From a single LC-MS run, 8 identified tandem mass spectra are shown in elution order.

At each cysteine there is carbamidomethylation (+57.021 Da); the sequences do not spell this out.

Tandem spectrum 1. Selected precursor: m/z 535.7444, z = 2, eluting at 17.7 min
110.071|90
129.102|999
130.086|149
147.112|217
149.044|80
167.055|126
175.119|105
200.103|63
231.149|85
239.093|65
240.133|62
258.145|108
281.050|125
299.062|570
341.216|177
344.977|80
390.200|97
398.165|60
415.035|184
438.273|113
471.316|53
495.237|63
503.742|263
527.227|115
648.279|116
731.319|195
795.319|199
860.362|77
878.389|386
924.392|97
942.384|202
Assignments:
y1-H2O	129.10
y7-CH4SO	878.39
prec-CH4SO++	503.74
y1	147.11
y7	942.38
b6	795.32
y6-CH4SO	731.32
y1-NH3	130.09
y5	648.28
prec-NH3++	527.23
y2-H2O	258.15
y3	390.20
b7	924.39
b6++	398.17
ID: KFM[+15.9949]EENEK [firm]

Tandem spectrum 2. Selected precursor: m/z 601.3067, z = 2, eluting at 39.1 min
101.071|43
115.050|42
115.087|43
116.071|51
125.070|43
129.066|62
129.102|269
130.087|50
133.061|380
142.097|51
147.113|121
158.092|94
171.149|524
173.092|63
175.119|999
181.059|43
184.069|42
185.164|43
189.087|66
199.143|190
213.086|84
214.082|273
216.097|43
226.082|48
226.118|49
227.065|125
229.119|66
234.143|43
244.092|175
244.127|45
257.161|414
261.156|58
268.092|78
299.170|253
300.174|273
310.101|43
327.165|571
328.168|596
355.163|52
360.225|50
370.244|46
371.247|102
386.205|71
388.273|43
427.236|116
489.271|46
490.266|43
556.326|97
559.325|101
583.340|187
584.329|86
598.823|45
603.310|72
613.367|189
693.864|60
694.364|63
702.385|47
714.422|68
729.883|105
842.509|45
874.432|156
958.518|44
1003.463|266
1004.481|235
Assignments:
a2	171.15
y1-H2O	129.10
y10	1003.46
b2	199.14
y9	874.43
y1	147.11
y6	603.31
y1-NH3	130.09
y4	360.23
y7	702.39
y5	489.27
ID: VVEGDVNEGGVK [firm]

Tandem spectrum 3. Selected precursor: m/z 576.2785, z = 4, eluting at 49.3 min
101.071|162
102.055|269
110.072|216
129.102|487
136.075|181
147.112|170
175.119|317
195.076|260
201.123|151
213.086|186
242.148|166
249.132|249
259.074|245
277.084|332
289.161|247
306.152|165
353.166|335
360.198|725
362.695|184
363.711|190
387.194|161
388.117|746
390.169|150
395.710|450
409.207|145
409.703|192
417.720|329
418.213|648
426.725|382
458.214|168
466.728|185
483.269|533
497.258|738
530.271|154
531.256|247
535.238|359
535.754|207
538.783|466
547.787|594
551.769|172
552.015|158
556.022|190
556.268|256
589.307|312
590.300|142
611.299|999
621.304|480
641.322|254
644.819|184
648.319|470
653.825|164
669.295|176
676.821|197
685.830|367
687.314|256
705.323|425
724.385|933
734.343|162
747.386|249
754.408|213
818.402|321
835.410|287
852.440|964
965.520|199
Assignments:
y5	611.30
y7	852.44
y6	724.39
y4	497.26
y3	360.20
y7-NH3++	418.21
y9++	547.79
y8++	483.27
b2++	129.10
y10++	621.30
y9-H2O++	538.78
b6	705.32
y7++	426.73
y11++	685.83
b6++	353.17
internal M[+15.9949]E	277.08
b7	818.40
y1	175.12
y10-CH4SO++	589.31
y7-NH3	835.41
immonium E	102.06
b6-H2O	687.31
b6-CH4SO	641.32
y4++	249.13
y2	289.16
b9++	531.26
internal M[+15.9949]E-H2O	259.07
immonium H	110.07
b7-CH4SO	754.41
y8	965.52
y11-H2O++	676.82
b7++	409.70
b8++	466.73
y6++	362.70
b11++	669.30
b8-NH3++	458.21
internal IQ	242.15
y5++	306.15
y11-CH4SO++	653.83
immonium Q	101.07
y12-NH3++	734.34
internal M[+15.9949]EI	390.17
b5	590.30
ID: KKM[+15.9949]EGDLNEM[+15.9949]EIQLNHANR [firm]

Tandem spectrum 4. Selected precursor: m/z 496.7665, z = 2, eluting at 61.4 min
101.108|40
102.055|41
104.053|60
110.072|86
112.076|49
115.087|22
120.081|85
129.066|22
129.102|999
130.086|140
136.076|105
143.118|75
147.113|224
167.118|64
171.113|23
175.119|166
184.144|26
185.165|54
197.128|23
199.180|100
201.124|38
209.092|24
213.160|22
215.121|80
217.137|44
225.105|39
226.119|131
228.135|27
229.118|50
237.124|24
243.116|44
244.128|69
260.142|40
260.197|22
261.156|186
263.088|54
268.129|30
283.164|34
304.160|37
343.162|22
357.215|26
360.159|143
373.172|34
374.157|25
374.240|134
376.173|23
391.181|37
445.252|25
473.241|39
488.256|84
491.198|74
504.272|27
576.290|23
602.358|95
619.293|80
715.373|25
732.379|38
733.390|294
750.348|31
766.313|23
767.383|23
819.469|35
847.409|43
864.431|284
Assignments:
y1-H2O	129.10
y6	733.39
y7	864.43
y1	147.11
y2	261.16
internal MLD	360.16
y1-NH3	130.09
y3	374.24
prec-NH3++	488.26
b5	619.29
internal MMLD	491.20
y2-NH3	244.13
immonium M	104.05
b2-NH3	243.12
y7-NH3	847.41
b2	260.14
a1	101.11
internal MLDL	473.24
b6	732.38
b3	391.18
b3-H2O	373.17
b4	504.27
y3-NH3	357.22
b3-NH3	374.16
internal MML	376.17
internal DLN	343.16
ID: KMMLDLNK [firm]

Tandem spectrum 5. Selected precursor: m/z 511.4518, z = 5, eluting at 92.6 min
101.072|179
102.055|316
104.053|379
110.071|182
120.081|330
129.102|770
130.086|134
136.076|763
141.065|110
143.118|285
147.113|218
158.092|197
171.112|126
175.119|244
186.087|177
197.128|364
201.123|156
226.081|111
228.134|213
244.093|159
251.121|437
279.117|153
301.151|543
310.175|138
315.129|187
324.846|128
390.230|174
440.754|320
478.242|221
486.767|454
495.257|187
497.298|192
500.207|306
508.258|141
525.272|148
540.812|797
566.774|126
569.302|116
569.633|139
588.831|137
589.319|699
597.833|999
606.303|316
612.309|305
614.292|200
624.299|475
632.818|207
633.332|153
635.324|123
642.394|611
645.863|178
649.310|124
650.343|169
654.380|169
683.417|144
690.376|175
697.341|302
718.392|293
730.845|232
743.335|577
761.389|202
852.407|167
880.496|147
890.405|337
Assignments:
y1-H2O	129.10
immonium Y	136.08
b3	301.15
y5	624.30
immonium M	104.05
immonium E	102.06
b13++	730.85
y1	147.11
y4	495.26
immonium H	110.07
immonium Q	101.07
y7	852.41
y2	310.18
y1-NH3	130.09
b12++	649.31
ID: KGDPHEM[+15.9949]KVTSAYLQDIENAYK [good]

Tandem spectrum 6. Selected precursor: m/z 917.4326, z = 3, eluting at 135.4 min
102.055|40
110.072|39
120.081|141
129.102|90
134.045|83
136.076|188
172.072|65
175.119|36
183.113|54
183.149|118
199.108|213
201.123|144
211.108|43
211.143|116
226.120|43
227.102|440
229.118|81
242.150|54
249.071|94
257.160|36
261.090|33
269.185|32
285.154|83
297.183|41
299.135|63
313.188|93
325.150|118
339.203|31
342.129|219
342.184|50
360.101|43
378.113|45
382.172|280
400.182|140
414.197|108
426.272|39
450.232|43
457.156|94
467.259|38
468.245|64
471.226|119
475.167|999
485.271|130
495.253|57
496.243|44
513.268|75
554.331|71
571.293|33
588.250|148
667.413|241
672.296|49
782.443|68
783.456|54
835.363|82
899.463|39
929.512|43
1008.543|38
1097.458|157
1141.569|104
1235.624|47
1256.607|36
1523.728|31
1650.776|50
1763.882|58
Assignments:
y4	475.17
internal PE	227.10
b4-H2O	382.17
internal PSKIQL	667.41
internal PED	342.13
internal PE-CO	199.11
immonium Y	136.08
y5	588.25
a2	201.12
immonium F	120.08
b4	400.18
a5	485.27
internal PIME	471.23
b3-H2O	325.15
internal LP-CO	183.15
internal LP	211.14
y10	1141.57
y2	249.07
y4-H2O	457.16
internal PSK	313.19
internal NGL	285.15
y1	134.05
b2	229.12
b5	513.27
internal PSKIQ	554.33
internal NG	172.07
internal QLPE	468.25
b5-H2O	495.25
internal IQ	242.15
internal PIM	342.18
y3	378.11
b5-NH3	496.24
y3-H2O	360.10
b2-H2O	211.11
a1	102.06
internal PSKI	426.27
y11	1256.61
y10++	571.29
internal ME	261.09
internal QLP	339.20
ID: EVNGLPIMESNYFDPSKIQLPEDD [good]

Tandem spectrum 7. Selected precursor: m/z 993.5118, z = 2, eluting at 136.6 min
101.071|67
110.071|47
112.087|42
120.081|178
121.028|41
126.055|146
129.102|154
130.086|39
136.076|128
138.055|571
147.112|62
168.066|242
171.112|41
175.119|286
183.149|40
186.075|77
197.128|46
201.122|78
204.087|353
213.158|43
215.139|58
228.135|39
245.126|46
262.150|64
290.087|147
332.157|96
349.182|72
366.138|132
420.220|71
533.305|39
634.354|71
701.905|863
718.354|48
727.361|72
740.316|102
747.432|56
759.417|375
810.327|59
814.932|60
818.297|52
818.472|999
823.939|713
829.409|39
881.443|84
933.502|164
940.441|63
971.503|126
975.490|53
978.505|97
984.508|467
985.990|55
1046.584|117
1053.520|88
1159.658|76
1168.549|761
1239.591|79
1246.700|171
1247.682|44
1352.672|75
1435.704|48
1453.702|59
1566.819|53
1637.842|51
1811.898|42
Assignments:
y8	818.47
y13++	701.91
b10	1168.55
y15++	823.94
prec-H2O++	984.51
y14++	759.42
y1	175.12
y12	1246.70
y9	933.50
y10	1046.58
b6	740.32
y3-NH3	332.16
b9	1053.52
y16++	881.44
b11	1239.59
internal SL	201.12
y11	1159.66
b12	1352.67
b13++	727.36
y3	349.18
y4	420.22
y6	634.35
immonium Q	101.07
y2	262.15
b8	940.44
y15-H2O++	814.93
b7-NH3	810.33
b13	1453.70
internal LT	215.14
y7	747.43
b14	1566.82
b15	1637.84
b13-H2O	1435.70
b13-H2O++	718.35
a2	197.13
y2-NH3	245.13
b17	1811.90
immonium R-NH3	112.09
y5	533.31
ID: [-17.0265]-QLDEDRSLLDALTLASSR [firm]

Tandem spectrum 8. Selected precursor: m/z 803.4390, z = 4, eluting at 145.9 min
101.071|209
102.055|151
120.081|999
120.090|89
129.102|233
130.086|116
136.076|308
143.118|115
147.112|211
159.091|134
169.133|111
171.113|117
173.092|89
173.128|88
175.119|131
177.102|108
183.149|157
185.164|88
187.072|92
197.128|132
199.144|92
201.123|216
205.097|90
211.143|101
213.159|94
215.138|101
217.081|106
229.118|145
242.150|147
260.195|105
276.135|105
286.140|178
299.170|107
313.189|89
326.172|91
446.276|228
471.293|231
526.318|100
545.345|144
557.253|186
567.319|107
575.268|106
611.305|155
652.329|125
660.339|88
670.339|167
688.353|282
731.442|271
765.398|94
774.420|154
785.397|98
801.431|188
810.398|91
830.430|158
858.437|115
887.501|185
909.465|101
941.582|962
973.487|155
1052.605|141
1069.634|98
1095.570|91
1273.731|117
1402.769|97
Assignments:
immonium F	120.08
y8	941.58
b7	688.35
y6	731.44
y1-H2O	129.10
y8++	471.29
y3	446.28
b2	201.12
y1	147.11
immonium Q	101.07
b8	801.43
b6-H2O	557.25
internal IGD	286.14
b7-H2O	670.34
internal PI-CO	183.15
b10	973.49
immonium E	102.06
internal LQ	242.15
internal VE	229.12
y4	545.35
y9-NH3	1052.61
immonium W	159.09
internal PV	197.13
internal IG	171.11
y11	1273.73
y1-NH3	130.09
internal IG-CO	143.12
internal PV-CO	169.13
internal GF-CO	177.10
internal QAV	299.17
b6	575.27
internal FQ	276.14
y2	260.20
internal PI	211.14
internal TL	215.14
y9-H2O++	526.32
y9	1069.63
y12	1402.77
internal VV	199.14
internal DA	187.07
internal PVE	326.17
internal GF	205.10
internal LQA	313.19
a2	173.13
ID: LSDASTLIGDPVELQAVVEGFQPISVVWLK [good]

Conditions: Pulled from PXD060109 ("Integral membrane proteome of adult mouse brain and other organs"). Derived from Mus musculus. Experimental condition: genotype: wild type; material: skeletal muscle; extract: integral membrane fraction (carbonate-extracted); time: adult. enzyme=trypsin.